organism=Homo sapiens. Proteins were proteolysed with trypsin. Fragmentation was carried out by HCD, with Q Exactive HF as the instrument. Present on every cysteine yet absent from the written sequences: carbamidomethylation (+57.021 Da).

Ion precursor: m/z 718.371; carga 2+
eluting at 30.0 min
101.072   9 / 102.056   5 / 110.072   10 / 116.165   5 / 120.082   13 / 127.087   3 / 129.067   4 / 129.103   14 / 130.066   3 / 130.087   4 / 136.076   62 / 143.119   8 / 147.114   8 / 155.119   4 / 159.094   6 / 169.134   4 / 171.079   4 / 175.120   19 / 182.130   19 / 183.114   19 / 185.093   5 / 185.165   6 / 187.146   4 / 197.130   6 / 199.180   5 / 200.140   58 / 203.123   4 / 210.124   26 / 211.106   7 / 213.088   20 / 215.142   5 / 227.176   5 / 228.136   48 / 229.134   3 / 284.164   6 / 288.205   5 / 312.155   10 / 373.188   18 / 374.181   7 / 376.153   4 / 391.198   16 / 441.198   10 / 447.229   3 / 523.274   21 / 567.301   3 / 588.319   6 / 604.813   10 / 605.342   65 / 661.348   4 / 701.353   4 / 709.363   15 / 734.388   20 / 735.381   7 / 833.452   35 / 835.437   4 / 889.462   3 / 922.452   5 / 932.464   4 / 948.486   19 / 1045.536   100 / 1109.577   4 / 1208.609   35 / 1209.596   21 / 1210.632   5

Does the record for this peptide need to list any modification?
Nope.

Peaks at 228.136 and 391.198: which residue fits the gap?
Gap of 163.062 observed, consistent with residue mass 163.063 for tyrosine (Y).

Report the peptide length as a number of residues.
Number of residues: 12.

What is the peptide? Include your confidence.
QVYPDVEPGYLR (confident)

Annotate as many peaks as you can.
101.072	a1
102.056	immonium E
136.076	immonium Y
175.120	y1
185.093	int PD-CO
200.140	a2
210.124	b2-H2O
211.106	b2-NH3
213.088	int PD
228.136	b2
288.205	y2
312.155	int PDV
373.188	b3-H2O
376.153	int YPD
391.198	b3
441.198	int PDVE
523.274	y9 2+
588.319	y5-NH3
604.813	y10 2+
605.342	y5
709.363	p-H2O 2+
734.388	y6
833.452	y7
948.486	y8
1045.536	y9
1208.609	y10

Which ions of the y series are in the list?
y1, y2, y5, y6, y7, y8, y9 and y10.